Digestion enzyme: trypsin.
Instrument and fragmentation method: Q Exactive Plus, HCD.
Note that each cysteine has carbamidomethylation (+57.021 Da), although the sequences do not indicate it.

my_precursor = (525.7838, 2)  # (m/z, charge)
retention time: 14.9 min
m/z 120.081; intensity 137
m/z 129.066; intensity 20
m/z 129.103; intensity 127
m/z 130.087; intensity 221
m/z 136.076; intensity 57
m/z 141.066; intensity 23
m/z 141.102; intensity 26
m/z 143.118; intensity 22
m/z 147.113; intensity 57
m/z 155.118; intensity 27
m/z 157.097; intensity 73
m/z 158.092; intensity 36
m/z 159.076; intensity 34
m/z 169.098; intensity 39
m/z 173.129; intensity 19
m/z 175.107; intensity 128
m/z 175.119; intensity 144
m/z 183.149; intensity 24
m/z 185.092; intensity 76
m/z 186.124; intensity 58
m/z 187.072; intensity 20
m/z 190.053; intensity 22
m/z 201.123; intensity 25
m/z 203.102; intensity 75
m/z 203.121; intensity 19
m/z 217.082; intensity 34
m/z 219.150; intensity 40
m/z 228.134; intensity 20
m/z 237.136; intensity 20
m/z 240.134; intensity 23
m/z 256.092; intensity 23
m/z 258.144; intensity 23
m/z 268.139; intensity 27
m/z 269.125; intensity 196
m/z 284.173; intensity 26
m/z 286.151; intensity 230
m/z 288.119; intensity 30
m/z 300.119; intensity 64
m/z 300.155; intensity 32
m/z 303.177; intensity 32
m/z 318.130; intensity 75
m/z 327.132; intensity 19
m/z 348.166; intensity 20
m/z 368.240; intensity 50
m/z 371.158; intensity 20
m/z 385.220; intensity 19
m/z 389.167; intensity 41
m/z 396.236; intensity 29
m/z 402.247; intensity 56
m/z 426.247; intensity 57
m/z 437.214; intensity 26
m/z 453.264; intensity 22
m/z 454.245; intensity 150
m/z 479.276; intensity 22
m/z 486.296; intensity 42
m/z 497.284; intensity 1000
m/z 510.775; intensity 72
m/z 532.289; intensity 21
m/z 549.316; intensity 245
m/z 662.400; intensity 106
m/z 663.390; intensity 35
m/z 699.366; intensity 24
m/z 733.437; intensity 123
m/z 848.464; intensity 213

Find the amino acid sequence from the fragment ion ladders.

The precursor, m/z 525.7838 with charge state 2+, has neutral mass 1049.553 Da.

Stepping through the y ions from the C-terminus, beginning from water plus a proton (19.018):
y1 175.119: +156.101 = R
y2 303.177: +128.058 = Q
y3 402.247: +99.070 = V
y4 549.316: +147.069 = F
y5 662.400: +113.084 = L/I
y6 733.437: +71.037 = A
y7 848.464: +115.027 = D
From the last y ion to the whole peptide (MH+): 202.10 = a gap (could be A + M, or T + T, in either order)

b fragments, read from the N-terminus, starting with one proton (1.007):
b2 203.102: +202.095 = a gap (could be A + M, or T + T, in either order)
b3 318.130: +115.028 = D
b4 389.167: +71.037 = A

Result: [202.095 Da]DALFVQR, incomplete where a mass is shown. Each L may be isoleucine.

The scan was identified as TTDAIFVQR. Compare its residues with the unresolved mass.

TT accounts for the 202.095 gap (calc. 202.095).
The peptide's calculated mass is 1049.551 Da.

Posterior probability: 99%
Peak annotations:
| m/z | ion |
|---|---|
| 175.12 | y1+ |
| 303.18 | y2+ |
| 402.25 | y3+ |
| 549.32 | y4+ |
| 662.40 | y5+ |
| 733.44 | y6+ |
| 848.46 | y7+ |
| 203.10 | b2+ |
| 318.13 | b3+ |
| 389.17 | b4+ |
| 158.09 | y1-NH3+ |
| 286.15 | y2-NH3+ |
| 385.22 | y3-NH3+ |
| 532.29 | y4-NH3+ |
| 185.09 | b2-H2O+ |
| 300.12 | b3-H2O+ |
| 371.16 | b4-H2O+ |
| 175.11 | a2+ |
| 288.12 | int TDA |
| 300.16 | int DAI |
| 120.08 | immonium F |